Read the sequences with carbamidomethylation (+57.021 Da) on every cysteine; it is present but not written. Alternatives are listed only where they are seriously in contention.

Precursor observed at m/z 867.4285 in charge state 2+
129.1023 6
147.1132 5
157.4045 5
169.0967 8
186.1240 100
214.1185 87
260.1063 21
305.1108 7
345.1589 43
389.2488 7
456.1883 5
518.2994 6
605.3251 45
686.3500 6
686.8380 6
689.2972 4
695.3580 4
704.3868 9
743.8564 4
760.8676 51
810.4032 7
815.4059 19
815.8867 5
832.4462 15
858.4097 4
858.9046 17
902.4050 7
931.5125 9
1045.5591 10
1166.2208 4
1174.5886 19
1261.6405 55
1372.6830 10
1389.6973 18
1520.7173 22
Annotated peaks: {"147.1132": "y1 +K", "389.2488": "y3 +NK", "518.2994": "y4 +E", "605.3251": "y5 +S", "704.3868": "y6 +V", "832.4462": "y7 +Q", "931.5125": "y8 +V", "1045.5591": "y9 +N", "1174.5886": "y10 +E", "1261.6405": "y11 +S", "1389.6973": "y12 +Q", "695.3580": "y12++", "1520.7173": "y13 +M", "760.8676": "y13++", "810.4032": "y14++ +V", "214.1185": "b2 +NV", "345.1589": "b3 +M", "689.2972": "b6 +QSE", "902.4050": "b8 +NV", "129.1023": "y1-H2O", "1372.6830": "y12-NH3", "686.3500": "y12-H2O++", "686.8380": "y12-NH3++", "456.1883": "b4-NH3", "186.1240": "a2", "858.4097": "precursor-H2O++", "858.9046": "precursor-NH3++", "260.1063": "int. MQ"}
Best hit: NVMQSENVQVSENKK (prob. 99%)
Modified residues: none
Precursor error: +0.6 ppm
Explained intensity: 92%
Bond coverage: 13 of 14
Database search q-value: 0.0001
Organism: Psylliodes chrysocephalus
Precursor neutral mass: 1732.842 Da
Stretches of unproven order: N13-K14

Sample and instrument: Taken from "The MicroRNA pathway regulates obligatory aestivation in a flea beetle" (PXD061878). The analysed material came from Psylliodes chrysocephalus. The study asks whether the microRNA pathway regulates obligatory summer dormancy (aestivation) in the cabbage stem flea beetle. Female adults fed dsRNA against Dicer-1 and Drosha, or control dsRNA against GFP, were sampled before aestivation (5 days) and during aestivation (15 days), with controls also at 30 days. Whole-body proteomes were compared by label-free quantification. Sample details: material: whole body, adult females (pool of 4). Peptides were generated by digestion with trypsin. Instrument: Q Exactive; fragmentation: HCD.